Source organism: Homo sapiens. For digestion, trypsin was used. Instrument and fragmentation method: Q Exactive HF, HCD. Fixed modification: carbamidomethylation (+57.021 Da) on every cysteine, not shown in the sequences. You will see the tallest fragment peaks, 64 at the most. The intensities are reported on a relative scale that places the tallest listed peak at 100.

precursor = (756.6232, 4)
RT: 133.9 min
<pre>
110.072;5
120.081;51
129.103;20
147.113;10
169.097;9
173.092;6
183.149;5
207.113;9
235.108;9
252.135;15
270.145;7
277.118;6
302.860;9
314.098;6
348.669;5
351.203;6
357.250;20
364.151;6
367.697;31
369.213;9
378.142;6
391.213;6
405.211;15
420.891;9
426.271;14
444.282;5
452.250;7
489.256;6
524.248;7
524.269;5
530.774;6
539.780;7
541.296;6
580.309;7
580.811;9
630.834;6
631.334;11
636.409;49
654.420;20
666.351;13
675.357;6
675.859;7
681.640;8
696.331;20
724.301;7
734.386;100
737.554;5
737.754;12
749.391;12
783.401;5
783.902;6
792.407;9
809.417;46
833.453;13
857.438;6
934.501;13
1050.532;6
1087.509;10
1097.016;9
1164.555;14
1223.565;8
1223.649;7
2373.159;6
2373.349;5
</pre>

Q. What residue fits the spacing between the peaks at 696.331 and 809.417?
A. A residue mass of 113.084, that of leucine or isoleucine (L/I), matches the observed gap of 113.086.

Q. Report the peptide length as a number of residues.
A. It contains 27 residues.

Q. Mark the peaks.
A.
- 110.072: immonium H
- 120.081: immonium F
- 129.103: y1-H2O
- 147.113: y1
- 169.097: PA internal
- 173.092: AT internal
- 207.113: FS-CO internal
- 235.108: FS internal
- 252.135: PAT-H2O internal
- 270.145: PAT internal
- 277.118: FE internal
- 348.669: b6(2+)
- 357.250: y3
- 364.151: SFE internal
- 367.697: y6(2+)
- 369.213: PATV internal
- 378.142: PLS[+79.9663] internal
- 405.211: b7(2+)
- 426.271: y4-H3PO4
- 489.256: b9(2+)
- 524.248: y4
- 530.774: b10-H2O(2+)
- 539.780: b10(2+)
- 541.296: PATVTA internal
- 580.309: b11-H2O(2+)
- 580.811: b11-H2O(2+) M+1
- 630.834: b12-H2O(2+)
- 636.409: y6-H3PO4
- 666.351: b13-H2O(2+)
- 675.357: b13(2+)
- 675.859: b13(2+) M+1
- 696.331: b6
- 734.386: y6
- 783.401: b15-H2O(2+)
- 783.902: b15-H2O(2+) M+1
- 792.407: b15(2+)
- 809.417: b7
- 833.453: y7
- 934.501: y8
- 1087.509: b20-NH3(2+)
- 1164.555: y10

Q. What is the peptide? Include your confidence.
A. HKSDVEIPATVTAFSFEDDTVPLS[+79.9663]PLK, probability 99%

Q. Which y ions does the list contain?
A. y1, y3, y4, y6, y7, y8 and y10.

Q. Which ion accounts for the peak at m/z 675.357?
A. m/z 675.357 is labelled b13(2+), which refers to the first 13 residues (HKSDVEIPATVTA), charge 2+.

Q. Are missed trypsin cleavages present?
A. 1 (after K2).

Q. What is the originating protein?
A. Gamma-adducin (ADD3, Q9UEY8), residues 400 to 426.